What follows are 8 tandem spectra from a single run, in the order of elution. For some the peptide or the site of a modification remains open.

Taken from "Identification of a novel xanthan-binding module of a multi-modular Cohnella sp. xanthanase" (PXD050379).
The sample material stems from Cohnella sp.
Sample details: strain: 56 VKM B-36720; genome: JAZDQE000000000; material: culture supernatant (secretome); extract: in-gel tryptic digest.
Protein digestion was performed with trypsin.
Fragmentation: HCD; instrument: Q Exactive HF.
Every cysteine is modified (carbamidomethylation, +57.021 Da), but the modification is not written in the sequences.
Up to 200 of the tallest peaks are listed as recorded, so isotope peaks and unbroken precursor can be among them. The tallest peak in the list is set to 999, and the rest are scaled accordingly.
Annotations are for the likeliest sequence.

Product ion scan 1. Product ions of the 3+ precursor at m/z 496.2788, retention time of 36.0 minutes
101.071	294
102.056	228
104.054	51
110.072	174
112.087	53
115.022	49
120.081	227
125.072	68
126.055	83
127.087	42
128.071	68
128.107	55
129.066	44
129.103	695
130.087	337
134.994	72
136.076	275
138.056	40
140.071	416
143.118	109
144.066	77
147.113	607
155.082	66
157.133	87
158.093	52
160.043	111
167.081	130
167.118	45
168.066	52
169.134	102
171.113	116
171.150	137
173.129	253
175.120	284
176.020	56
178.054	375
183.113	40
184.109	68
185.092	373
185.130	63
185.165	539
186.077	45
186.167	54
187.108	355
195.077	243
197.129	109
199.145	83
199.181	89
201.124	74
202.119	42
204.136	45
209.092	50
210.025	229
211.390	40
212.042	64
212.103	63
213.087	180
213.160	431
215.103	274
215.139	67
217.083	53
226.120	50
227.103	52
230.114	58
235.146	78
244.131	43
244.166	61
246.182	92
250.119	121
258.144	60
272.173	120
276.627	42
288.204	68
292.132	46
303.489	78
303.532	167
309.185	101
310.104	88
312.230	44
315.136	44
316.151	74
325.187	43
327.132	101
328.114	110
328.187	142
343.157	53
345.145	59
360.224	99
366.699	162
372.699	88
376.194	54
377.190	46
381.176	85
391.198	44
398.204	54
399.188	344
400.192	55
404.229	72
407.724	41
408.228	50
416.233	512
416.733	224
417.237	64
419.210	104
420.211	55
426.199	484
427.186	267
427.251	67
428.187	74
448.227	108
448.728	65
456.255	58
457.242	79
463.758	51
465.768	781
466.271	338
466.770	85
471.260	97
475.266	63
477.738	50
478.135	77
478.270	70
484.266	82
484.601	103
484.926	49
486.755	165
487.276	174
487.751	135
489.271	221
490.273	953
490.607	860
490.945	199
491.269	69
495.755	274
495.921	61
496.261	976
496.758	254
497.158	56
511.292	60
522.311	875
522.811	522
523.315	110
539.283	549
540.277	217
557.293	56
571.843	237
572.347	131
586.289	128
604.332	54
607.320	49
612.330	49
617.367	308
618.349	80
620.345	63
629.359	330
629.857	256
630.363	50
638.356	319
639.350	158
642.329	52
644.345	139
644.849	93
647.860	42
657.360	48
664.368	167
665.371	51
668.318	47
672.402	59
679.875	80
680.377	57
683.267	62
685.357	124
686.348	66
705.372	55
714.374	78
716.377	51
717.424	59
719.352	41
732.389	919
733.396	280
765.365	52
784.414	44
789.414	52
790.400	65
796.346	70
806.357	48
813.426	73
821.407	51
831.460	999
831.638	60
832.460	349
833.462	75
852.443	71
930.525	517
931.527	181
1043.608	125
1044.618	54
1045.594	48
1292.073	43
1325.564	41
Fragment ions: none
Putative peptide: unidentified
Measured neutral mass: 1485.815 Da

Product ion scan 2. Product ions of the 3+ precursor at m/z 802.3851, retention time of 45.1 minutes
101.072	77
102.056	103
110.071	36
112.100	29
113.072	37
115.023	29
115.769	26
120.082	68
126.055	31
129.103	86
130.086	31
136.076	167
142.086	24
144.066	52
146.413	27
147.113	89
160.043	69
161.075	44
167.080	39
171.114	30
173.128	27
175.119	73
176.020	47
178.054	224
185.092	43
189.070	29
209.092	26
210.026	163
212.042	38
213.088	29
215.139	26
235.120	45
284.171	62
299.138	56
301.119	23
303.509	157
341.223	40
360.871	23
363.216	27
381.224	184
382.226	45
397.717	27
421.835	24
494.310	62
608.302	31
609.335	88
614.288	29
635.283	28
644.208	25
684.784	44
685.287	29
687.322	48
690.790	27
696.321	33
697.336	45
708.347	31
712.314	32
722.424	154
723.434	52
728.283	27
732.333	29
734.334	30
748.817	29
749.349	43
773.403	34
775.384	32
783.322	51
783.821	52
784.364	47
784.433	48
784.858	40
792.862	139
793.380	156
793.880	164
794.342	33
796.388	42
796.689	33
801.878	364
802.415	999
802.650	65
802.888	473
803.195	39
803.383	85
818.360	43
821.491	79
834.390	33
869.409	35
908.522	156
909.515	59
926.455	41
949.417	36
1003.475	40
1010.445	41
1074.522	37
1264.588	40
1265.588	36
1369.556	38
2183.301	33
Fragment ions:
- immonium Q, 101.072
- immonium H, 110.071
- y1-H2O, 129.103
- y1-NH3, 130.086
- immonium Y, 136.076
- y1, 147.113
- a2, 161.075
- b2, 189.070
- y2, 284.171
- y3-H2O, 363.216
- y3, 381.224
- y3 M+1, 382.226
- y4, 494.310
- y5, 609.335
- b12^2, 684.784
- b12^2 M+1, 685.287
- y6, 722.424
- y6 M+1, 723.434
- b13^2, 748.817
- b14-H2O^2, 783.322
- b14-H2O^2 M+1, 783.821
- y7, 821.491
- y8, 908.522
Putative peptide: GMM[+15.9949]TTIHSYTNDQSVLDLPHK selected as M+1
P(correct): 90%
Other possibilities: GMMTTIH[+15.9949]SYTNDQSVLDLPHK selected as M+1 10%
Localization is not certain.
Modified residues: oxidation on M3; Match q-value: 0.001; Measured neutral mass: 2404.133 Da (M+1 peak)

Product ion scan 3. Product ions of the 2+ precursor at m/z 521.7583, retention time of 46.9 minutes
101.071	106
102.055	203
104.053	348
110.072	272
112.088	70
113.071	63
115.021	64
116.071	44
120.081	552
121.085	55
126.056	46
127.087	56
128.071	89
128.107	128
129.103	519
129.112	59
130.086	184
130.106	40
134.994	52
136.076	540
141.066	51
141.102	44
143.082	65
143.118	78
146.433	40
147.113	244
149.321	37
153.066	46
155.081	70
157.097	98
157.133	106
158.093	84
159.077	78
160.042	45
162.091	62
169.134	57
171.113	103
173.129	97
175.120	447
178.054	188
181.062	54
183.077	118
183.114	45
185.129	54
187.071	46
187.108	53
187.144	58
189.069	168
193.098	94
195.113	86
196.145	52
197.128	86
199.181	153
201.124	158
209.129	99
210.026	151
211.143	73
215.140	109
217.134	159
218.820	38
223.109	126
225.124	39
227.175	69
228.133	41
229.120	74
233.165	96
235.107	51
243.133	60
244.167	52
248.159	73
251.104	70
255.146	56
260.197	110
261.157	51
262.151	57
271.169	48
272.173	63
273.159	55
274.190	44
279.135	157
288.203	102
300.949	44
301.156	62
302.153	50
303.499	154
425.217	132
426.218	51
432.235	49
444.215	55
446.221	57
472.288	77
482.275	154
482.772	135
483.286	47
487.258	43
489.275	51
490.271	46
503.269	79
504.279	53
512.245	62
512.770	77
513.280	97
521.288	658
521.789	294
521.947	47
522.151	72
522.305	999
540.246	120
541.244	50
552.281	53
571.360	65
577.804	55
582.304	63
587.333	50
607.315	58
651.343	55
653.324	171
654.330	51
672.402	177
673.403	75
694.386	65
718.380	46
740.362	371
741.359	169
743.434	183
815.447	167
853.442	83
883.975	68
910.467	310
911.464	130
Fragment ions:
- immonium M, 104.053
- immonium R-NH3, 112.088
- immonium R, 129.112
- immonium Y, 136.076
- y1-NH3, 158.093
- y1, 175.120
- b2, 189.069
- y2, 262.151
- b3, 302.153
- y3, 425.217
- y3 M+1, 426.218
- precursor-H2O^2, 512.245
- y4, 540.246
- y4 M+1, 541.244
- y5, 653.324
- y5 M+1, 654.330
- y6, 740.362
- y6 M+1, 741.359
- y7, 853.442
- y8, 910.467
- y8 M+1, 911.464
Putative peptide: MGLSLDYSR selected as M+1
P(correct): 99%
Modified residues: none; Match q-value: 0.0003; Measured neutral mass: 1041.502 Da (M+1 peak)

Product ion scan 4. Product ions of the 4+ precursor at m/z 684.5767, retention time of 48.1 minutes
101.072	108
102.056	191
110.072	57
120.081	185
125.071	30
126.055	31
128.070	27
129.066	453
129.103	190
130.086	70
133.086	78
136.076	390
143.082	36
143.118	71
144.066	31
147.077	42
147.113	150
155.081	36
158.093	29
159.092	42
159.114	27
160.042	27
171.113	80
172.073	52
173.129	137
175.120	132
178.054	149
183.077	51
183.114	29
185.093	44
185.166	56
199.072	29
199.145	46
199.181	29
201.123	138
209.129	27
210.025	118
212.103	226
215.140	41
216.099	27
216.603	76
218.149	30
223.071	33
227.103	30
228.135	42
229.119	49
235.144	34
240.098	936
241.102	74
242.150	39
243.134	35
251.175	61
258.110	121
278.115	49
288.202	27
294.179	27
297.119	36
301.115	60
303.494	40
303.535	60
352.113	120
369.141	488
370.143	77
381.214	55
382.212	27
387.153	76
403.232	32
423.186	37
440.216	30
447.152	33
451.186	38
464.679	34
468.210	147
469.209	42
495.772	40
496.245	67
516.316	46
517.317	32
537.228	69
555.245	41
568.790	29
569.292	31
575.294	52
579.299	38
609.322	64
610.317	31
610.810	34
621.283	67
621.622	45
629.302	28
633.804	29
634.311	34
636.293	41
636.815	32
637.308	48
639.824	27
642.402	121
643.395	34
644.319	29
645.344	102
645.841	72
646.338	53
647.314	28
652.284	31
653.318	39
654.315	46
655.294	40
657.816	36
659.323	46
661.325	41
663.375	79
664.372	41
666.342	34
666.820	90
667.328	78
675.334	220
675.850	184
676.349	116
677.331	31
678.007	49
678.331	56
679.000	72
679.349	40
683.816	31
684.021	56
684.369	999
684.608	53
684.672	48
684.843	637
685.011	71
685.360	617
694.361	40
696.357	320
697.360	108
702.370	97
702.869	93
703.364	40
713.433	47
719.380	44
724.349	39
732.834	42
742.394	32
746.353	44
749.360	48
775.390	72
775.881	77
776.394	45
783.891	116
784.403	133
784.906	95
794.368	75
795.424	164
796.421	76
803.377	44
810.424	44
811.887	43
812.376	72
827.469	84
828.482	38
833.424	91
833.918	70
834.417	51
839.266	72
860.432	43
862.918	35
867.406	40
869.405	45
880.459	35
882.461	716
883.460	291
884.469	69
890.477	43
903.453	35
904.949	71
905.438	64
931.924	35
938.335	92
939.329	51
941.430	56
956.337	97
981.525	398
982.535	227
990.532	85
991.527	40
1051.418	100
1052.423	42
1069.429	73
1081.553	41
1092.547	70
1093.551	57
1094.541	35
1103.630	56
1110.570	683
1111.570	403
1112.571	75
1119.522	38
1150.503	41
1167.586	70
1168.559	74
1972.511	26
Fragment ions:
- a1, 102.056
- immonium H, 110.072
- immonium Y, 136.076
- y1-NH3, 158.093
- y1, 175.120
- b2-H2O, 183.077
- y8^2, 495.772
- y5, 642.402
- y11^2, 645.344
- y11^2 M+1, 645.841
- y11^2 M+2, 646.338
- y12^2, 702.370
- y12^2 M+1, 702.869
- y12^2 M+2, 703.364
- y6, 713.433
- y13-NH3^2, 775.390
- y13^2, 783.891
- y7, 827.469
- y14^2, 833.424
- y14^2 M+1, 833.918
- y14^2 M+2, 834.417
- b7-H2O, 839.266
- b8-H2O, 938.335
- b8, 956.337
- y8, 990.532
- y8 M+1, 991.527
- b9-H2O, 1051.418
- b9-H2O M+1, 1052.423
- b9, 1069.429
- y9, 1103.630
- b10-H2O, 1150.503
Putative peptide: EAEDHDCVIVYNGELYNAPELKR selected as M+1
P(correct): 90%
Other possibilities: EAEDHDCVIVYN[+0.9840]GELYNAPELKR 10%
A deamidated peptide is hard to tell from a heavier isotope of the unmodified one.
Modified residues: only the fixed ones; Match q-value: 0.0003; Measured neutral mass: 2734.278 Da (M+1 peak)

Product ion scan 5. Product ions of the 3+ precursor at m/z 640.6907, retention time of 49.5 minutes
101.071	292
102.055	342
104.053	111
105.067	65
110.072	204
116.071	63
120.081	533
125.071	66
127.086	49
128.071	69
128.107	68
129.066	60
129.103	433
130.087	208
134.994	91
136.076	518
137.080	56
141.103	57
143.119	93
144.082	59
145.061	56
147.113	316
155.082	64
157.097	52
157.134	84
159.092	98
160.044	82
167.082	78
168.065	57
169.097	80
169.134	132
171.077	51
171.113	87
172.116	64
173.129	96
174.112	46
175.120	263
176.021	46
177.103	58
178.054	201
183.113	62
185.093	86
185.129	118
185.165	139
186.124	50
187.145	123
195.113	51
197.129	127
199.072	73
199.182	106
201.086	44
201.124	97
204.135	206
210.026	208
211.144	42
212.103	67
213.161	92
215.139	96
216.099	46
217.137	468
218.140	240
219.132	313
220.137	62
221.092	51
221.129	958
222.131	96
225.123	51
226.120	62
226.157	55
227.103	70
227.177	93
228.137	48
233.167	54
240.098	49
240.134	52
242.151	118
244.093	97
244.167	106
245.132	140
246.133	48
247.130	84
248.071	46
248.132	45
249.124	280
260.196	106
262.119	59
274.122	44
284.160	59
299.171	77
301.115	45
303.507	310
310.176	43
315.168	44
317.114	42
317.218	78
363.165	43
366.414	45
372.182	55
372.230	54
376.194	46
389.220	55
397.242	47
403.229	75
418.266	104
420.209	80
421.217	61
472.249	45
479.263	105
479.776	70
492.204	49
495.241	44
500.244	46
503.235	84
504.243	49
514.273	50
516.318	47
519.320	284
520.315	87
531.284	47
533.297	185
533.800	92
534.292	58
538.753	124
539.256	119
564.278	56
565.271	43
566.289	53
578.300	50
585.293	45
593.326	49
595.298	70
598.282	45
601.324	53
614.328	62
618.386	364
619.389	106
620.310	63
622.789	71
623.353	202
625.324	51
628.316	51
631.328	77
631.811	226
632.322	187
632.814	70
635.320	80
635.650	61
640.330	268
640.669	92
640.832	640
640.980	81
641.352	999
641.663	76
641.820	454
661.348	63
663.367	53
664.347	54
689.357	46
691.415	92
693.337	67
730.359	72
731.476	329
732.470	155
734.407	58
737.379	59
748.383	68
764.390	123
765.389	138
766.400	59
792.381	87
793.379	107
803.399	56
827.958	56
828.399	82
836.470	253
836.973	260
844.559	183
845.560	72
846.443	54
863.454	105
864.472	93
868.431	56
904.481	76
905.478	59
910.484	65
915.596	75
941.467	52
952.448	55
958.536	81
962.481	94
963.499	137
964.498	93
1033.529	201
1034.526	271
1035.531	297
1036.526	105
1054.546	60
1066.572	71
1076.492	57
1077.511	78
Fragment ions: none
Putative peptide: none found
Measured neutral mass: 1919.050 Da

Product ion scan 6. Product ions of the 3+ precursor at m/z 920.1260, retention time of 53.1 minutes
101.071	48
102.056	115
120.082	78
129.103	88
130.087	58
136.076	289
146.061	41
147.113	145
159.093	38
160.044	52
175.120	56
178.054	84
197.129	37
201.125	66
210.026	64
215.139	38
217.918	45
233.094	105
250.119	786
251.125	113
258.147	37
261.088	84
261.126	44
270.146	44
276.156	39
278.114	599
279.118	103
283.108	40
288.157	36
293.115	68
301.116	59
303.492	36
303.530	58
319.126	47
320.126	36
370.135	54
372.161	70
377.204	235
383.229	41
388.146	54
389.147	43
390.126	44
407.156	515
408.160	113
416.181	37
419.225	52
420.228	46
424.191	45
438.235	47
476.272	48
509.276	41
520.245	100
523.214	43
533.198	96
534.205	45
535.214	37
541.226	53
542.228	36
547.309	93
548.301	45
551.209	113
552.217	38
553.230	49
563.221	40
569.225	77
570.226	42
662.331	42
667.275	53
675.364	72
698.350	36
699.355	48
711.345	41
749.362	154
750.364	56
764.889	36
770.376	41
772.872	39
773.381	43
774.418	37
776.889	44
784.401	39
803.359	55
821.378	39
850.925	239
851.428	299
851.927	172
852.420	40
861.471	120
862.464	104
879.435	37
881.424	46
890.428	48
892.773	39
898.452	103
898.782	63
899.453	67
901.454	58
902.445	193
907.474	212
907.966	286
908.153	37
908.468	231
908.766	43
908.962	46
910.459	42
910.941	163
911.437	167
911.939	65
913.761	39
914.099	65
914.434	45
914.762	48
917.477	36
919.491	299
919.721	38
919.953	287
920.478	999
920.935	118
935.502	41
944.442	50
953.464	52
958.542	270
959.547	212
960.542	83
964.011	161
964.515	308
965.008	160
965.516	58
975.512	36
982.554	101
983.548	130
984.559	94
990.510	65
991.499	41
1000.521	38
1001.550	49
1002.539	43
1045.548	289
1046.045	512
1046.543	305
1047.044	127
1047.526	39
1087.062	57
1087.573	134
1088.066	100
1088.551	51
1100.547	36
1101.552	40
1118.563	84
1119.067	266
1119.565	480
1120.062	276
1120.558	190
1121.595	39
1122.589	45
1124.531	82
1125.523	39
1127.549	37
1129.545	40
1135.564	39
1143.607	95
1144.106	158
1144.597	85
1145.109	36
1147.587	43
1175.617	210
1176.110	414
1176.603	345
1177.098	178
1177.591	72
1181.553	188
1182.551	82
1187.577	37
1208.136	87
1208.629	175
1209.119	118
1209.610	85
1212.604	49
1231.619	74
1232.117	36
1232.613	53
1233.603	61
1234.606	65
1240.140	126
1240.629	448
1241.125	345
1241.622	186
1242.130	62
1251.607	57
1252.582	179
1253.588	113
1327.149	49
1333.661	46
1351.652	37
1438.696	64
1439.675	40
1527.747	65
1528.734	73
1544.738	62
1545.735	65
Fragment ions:
- immonium Q, 101.071
- immonium E, 102.056
- y1-H2O, 129.103
- y1-NH3, 130.087
- immonium Y, 136.076
- y1, 147.113
- internal VT, 201.125
- a2, 250.119
- a2 M+1, 251.125
- y2-H2O, 258.147
- b2-NH3, 261.088
- internal LM[+15.9949], 261.126
- y2, 276.156
- b2, 278.114
- b2 M+1, 279.118
- internal YE, 293.115
- y3, 377.204
- b3-NH3, 390.126
- b3, 407.156
- b3 M+1, 408.160
- internal LM[+15.9949]Y, 424.191
- y4, 476.272
- b4, 520.245
- y5, 547.309
- internal YELM[+15.9949], 553.230
- b5, 667.275
- y6, 675.364
- y14^2, 772.872
- y15^2, 850.925
- y15^2 M+1, 851.428
- y15^2 M+2, 851.927
- y8, 861.471
- y16-H2O^2, 898.452
- y16^2, 907.474
- precursor-NH3^3, 913.761
- precursor-NH3^3 M+1, 914.099
- precursor-NH3^3 M+2, 914.434
- precursor-NH3^3 M+3, 914.762
- y17^2, 964.011
- y17^2 M+1, 964.515
- y17^2 M+2, 965.008
- y17^2 M+3, 965.516
- y9, 990.510
- y18^2, 1045.548
- y18^2 M+1, 1046.045
- y18^2 M+2, 1046.543
- y18^2 M+3, 1047.044
- y19-CH4SO^2, 1087.062
- y19-CH4SO^2 M+1, 1087.573
- y19-CH4SO^2 M+2, 1088.066
- y10-H2O, 1100.547
- y10-NH3, 1101.552
- y10, 1118.563
- y19^2, 1119.067
- y19^2 M+1, 1119.565
- y19^2 M+2, 1120.062
- y19^2 M+3, 1120.558
- y20-CH4SO^2, 1143.607
- y20-CH4SO^2 M+1, 1144.106
- y20^2, 1175.617
- y20^2 M+1, 1176.110
- y20^2 M+2, 1176.603
- y20^2 M+3, 1177.098
- b20-H2O^2, 1181.553
- b9, 1212.604
- y21-NH3^2, 1231.619
- y21-NH3^2 M+1, 1232.117
- y21-NH3^2 M+2, 1232.613
- y11, 1233.603
- y11 M+1, 1234.606
- y21^2, 1240.140
- y14-NH3, 1527.747
- y14, 1544.738
- y14 M+1, 1545.735
Putative peptide: NYELM[+15.9949]YIIRPDVDQESVQAVTEK selected as M+2
P(correct): 99%
Modified residues: oxidation on M5; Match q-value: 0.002; Measured neutral mass: 2757.356 Da (M+2 peak)

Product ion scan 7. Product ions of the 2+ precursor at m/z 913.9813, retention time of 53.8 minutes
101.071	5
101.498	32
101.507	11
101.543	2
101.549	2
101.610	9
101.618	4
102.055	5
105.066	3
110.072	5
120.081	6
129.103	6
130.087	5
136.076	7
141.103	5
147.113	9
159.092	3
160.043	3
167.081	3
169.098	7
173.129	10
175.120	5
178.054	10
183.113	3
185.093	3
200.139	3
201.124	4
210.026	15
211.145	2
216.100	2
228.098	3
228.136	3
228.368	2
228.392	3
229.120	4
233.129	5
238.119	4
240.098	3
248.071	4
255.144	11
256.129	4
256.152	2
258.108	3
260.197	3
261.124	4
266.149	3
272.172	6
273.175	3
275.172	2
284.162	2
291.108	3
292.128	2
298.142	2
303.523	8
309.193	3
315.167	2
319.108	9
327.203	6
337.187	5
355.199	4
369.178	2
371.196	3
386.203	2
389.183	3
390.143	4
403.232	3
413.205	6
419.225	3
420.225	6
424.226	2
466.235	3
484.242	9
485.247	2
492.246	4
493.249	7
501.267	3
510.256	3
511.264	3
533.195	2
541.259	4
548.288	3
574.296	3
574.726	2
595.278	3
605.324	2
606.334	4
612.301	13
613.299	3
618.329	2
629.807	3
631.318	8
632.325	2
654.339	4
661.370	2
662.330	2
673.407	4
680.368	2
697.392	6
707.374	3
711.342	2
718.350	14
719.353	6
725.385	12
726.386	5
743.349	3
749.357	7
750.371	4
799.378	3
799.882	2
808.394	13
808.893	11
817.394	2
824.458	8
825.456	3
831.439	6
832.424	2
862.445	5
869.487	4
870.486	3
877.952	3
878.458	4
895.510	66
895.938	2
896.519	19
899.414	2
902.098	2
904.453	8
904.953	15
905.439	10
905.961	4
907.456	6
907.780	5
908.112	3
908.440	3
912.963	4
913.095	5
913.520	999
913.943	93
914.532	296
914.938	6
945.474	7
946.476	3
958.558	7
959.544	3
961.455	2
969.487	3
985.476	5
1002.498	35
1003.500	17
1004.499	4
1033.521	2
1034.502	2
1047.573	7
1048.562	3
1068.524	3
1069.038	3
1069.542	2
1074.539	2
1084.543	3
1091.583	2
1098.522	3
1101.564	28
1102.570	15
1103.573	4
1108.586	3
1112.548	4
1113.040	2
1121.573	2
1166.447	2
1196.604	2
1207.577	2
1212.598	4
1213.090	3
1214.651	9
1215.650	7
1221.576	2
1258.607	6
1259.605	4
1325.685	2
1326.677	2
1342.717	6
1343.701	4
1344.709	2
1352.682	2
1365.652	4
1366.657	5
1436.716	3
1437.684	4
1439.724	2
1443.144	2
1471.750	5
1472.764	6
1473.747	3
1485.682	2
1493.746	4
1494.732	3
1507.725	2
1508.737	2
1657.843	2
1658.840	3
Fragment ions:
- immonium Q, 101.071
- immonium E, 102.055
- y1-H2O, 129.103
- y1-NH3, 130.087
- a2, 141.103
- y1, 147.113
- b2, 169.098
- a3, 228.136
- b3-H2O, 238.119
- b3, 256.129
- internal PSV-H2O, 266.149
- y2, 275.172
- internal PSV, 284.162
- internal NLS, 315.167
- a4, 327.203
- b4-H2O, 337.187
- b4, 355.199
- internal EQI, 371.196
- y3-NH3, 386.203
- y3, 403.232
- internal PSVE, 413.205
- b5-H2O, 466.235
- b5, 484.242
- b5 M+1, 485.247
- y10-NH3^2, 493.249
- y5, 574.296
- b6-NH3, 595.278
- b6, 612.301
- b6 M+1, 613.299
- y6, 631.318
- y6 M+1, 632.325
- a7, 697.392
- b7-H2O, 707.374
- y7, 718.350
- y7 M+1, 719.353
- b7, 725.385
- b7 M+1, 726.386
- b8, 824.458
- b8 M+1, 825.456
- y8, 831.439
- y17^2, 877.952
- y17^2 M+1, 878.458
- precursor-H2O^2, 904.453
- precursor-NH3^2, 904.953
- y9, 945.474
- y9 M+1, 946.476
- y10-NH3, 985.476
- y10, 1002.498
- y10 M+1, 1003.500
- y10 M+2, 1004.499
- y11-NH3, 1084.543
- b11-NH3, 1091.583
- y11, 1101.564
- y11 M+1, 1102.570
- y11 M+2, 1103.573
- b11, 1108.586
- y12, 1214.651
- y12 M+1, 1215.650
- y13-NH3, 1325.685
- y13-NH3 M+1, 1326.677
- y13, 1342.717
- y14, 1471.750
- y14 M+1, 1472.764
- y16, 1657.843
- y16 M+1, 1658.840
Putative peptide: APSVEQIVGNLSGGNQQK selected as M+1
P(correct): 99%
Modified residues: none; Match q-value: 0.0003; Measured neutral mass: 1825.948 Da (M+1 peak)

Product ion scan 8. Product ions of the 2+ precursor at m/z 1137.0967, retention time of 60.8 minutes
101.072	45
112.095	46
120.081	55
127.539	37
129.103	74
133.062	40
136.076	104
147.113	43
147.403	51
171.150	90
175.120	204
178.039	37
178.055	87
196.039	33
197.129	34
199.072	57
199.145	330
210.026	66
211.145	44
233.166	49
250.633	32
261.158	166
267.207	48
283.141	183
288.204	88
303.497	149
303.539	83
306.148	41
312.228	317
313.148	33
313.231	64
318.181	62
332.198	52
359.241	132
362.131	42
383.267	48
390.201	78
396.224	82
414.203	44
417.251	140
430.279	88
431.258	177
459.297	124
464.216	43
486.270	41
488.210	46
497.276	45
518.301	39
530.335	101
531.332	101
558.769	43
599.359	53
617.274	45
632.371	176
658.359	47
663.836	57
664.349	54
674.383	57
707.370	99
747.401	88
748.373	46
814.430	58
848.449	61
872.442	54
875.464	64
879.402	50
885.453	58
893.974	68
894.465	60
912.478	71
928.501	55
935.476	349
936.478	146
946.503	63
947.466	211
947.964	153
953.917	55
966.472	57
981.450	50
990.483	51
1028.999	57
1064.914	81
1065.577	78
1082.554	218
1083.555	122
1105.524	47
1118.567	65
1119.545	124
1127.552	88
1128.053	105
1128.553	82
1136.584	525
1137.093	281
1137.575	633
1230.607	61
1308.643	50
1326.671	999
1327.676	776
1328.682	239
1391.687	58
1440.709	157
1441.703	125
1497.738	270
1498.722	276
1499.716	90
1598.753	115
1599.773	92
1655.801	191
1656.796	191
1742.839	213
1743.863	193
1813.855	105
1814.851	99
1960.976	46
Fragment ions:
- immonium F, 120.081
- a2, 171.150
- y1, 175.120
- b2, 199.145
- internal IF-CO, 233.166
- internal IF, 261.158
- y2, 288.204
- internal FAS, 306.148
- b3, 312.228
- b3 M+1, 313.231
- internal IFA, 332.198
- y3, 359.241
- y4, 430.279
- b4, 459.297
- b5, 530.335
- y5, 531.332
- b6-H2O, 599.359
- y6, 632.371
- y12^2, 663.836
- b7, 674.383
- y7, 747.401
- y8, 848.449
- b10-H2O, 928.501
- y9, 935.476
- y9 M+1, 936.478
- b10, 946.503
- y20-NH3^2, 1028.999
- y10, 1082.554
- y10 M+1, 1083.555
- precursor^2, 1136.584
- precursor^2 M+1, 1137.093
- y12-H2O, 1308.643
- y12, 1326.671
- y12 M+1, 1327.676
- y12 M+2, 1328.682
- y13, 1440.709
- y13 M+1, 1441.703
- y14, 1497.738
- y16, 1655.801
- y16 M+1, 1656.796
- y17, 1742.839
- y18, 1813.855
- y18 M+1, 1814.851
Putative peptide: VVIFASGTGNPFFSTDTTAALR selected as M+1
P(correct): 99%
Modified residues: none; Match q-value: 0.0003; Measured neutral mass: 2272.179 Da (M+1 peak)